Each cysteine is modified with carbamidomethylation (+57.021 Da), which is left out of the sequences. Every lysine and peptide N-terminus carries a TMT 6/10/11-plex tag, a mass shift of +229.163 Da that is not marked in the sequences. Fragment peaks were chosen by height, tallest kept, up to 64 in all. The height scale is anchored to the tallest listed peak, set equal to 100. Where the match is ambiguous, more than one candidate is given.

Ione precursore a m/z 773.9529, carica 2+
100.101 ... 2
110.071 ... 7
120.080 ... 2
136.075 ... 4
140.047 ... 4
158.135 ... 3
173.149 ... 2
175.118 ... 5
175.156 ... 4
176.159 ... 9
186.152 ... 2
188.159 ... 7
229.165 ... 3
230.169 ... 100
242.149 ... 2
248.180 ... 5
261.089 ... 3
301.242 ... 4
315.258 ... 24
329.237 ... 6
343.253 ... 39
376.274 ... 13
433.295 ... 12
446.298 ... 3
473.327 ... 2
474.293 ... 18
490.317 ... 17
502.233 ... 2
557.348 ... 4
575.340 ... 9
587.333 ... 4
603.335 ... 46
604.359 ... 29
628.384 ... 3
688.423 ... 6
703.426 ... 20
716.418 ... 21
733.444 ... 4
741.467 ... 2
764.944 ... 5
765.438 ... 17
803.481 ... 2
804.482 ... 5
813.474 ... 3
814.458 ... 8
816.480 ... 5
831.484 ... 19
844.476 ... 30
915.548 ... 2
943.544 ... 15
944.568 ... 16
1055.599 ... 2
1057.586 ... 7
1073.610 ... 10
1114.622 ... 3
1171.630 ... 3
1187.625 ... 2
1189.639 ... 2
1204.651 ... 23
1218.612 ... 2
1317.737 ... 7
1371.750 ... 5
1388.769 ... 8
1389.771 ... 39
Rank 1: IMEIQVNGGK
Confidence: very high
Formula: C62[13C]8H121N15[15N]2O19S; Calculated mass: 1545.8954 Da; Intensity explained: 77%; Cleavages seen: 9 of 9; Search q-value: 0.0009; Protein: 60S ribosomal protein L3 (NEMVEDRAFT_v1g237519, A7SU78); Position in protein: 180-189; Taxon: Nematostella vectensis; Peptide ends: one end was not made by the enzyme
Interpreted peaks:
100.101 ... 2 none
110.071 ... 7 none
120.080 ... 2 none
136.075 ... 4 none
140.047 ... 4 none
158.135 ... 3 none
173.149 ... 2 none
175.118 ... 5 none
175.156 ... 4 none
176.159 ... 9 none
186.152 ... 2 none
188.159 ... 7 none
229.165 ... 3 none
230.169 ... 100 intact tag
242.149 ... 2 internal-IQ
248.180 ... 5 none
261.089 ... 3 internal-ME
301.242 ... 4 none
315.258 ... 24 a1
329.237 ... 6 none
343.253 ... 39 b1
376.274 ... 13 y1
433.295 ... 12 y2
446.298 ... 3 a2
473.327 ... 2 none
474.293 ... 18 b2
490.317 ... 17 y3
502.233 ... 2 internal-MEIQ
557.348 ... 4 none
575.340 ... 9 a3
587.333 ... 4 y4-17
603.335 ... 46 b3
604.359 ... 29 y4
628.384 ... 3 none
688.423 ... 6 a4
703.426 ... 20 y5
716.418 ... 21 b4
733.444 ... 4 none
741.467 ... 2 none
764.944 ... 5 parent-18(2+)
765.438 ... 17 parent-17(2+)
803.481 ... 2 none
804.482 ... 5 none
813.474 ... 3 none
814.458 ... 8 y6-17
816.480 ... 5 a5
831.484 ... 19 y6
844.476 ... 30 b5
915.548 ... 2 a6
943.544 ... 15 b6
944.568 ... 16 y7
1055.599 ... 2 y8-18
1057.586 ... 7 b7
1073.610 ... 10 y8
1114.622 ... 3 none
1171.630 ... 3 b9
1187.625 ... 2 y9-17
1189.639 ... 2 none
1204.651 ... 23 y9
1218.612 ... 2 none
1317.737 ... 7 none
1371.750 ... 5 none
1388.769 ... 8 none
1389.771 ... 39 none

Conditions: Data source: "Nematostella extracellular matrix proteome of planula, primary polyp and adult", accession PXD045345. The origin of the sample is Nematostella vectensis. Conditions of this sample: material: decellularized mesoglea (extracellular matrix). Digested with trypsin. Instrument | Q Exactive.